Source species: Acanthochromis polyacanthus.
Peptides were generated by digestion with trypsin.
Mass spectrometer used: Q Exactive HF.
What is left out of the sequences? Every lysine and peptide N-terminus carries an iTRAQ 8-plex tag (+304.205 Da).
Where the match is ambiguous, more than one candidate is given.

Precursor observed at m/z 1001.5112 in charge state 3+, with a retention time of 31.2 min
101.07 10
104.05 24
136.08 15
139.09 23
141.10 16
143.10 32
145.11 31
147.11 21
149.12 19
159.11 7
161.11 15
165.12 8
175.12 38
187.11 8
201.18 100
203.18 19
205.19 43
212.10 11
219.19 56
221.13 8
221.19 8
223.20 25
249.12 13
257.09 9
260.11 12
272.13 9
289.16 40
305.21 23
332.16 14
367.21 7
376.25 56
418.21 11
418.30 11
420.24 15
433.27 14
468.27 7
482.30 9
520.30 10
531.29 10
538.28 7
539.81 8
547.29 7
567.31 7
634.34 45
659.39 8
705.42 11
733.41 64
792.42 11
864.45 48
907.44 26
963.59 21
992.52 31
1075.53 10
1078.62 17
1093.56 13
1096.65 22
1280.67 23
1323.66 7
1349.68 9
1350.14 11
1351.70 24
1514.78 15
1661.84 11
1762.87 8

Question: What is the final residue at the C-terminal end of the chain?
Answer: Arginine [R].

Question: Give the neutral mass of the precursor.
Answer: 3001.512 Da, the result of (m/z minus 1.00728) times 3.

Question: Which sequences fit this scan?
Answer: AGSNVMQTFTFYASDDKLENR, probability 0.99

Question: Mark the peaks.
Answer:
y(1)	175.12
y(2)	289.16
y(3)	418.21
y(4)	531.29
y(5)	963.59
y(5)++	482.30
y(6)	1078.62
y(6)++	539.81
y(8)	1280.67
y(9)	1351.70
y(10)	1514.78
y(11)	1661.84
y(12)	1762.87
b(1)	376.25
b(2)	433.27
b(3)	520.30
b(4)	634.34
b(5)	733.41
b(6)	864.45
b(7)	992.52
b(8)	1093.56
y(2)-NH3	272.13
b(8)-H2O	1075.53
b(10)-H2O	1323.66
a(5)	705.42
int. TF-CO	221.13
int. TF	249.12
int. MQ	260.11
imm Q	101.07
imm M	104.05
imm Y	136.08
whole tag	305.21

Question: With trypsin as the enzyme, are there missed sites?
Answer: 1 found, after K17.

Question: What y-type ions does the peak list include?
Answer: y1, y2, y3, y4, y5, y6, y8, y9, y10, y11 and y12.

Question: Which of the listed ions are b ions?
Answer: b1, b2, b3, b4, b5, b6, b7 and b8.